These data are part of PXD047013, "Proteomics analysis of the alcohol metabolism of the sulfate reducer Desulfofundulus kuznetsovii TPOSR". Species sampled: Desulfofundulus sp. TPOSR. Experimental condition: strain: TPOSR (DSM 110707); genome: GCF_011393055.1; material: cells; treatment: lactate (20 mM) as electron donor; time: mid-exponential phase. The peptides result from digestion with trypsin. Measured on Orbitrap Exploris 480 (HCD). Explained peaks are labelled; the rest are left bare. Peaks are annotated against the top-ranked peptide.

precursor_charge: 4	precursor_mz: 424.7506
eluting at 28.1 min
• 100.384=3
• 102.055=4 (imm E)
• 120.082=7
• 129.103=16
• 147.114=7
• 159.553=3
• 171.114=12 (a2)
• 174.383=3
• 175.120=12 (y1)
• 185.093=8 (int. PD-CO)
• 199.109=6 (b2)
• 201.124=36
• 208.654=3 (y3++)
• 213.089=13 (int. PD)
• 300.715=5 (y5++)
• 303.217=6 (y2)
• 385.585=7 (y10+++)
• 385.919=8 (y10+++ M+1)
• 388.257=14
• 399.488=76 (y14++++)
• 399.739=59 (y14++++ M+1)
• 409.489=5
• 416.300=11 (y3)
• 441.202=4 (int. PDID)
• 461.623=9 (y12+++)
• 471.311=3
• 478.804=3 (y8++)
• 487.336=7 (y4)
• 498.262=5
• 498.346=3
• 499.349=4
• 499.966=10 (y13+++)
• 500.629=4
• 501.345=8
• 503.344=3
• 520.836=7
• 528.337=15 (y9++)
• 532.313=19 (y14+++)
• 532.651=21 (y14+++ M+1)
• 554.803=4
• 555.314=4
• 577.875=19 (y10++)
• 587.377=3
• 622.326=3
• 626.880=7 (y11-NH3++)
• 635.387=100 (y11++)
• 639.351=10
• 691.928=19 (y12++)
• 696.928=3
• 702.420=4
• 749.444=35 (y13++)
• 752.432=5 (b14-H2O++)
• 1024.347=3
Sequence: TPDIDVVRAELALKR (0.99)
Modifications: none | Formula: C74H130N22O23 | Precursor mass error: +3.2 ppm | Share of listed intensity explained: 75% | Backbone bonds with an ion: 12 of 14 | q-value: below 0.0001 | Measured neutral mass: 1694.973 Da | Residues whose order the peaks leave open: R8-E10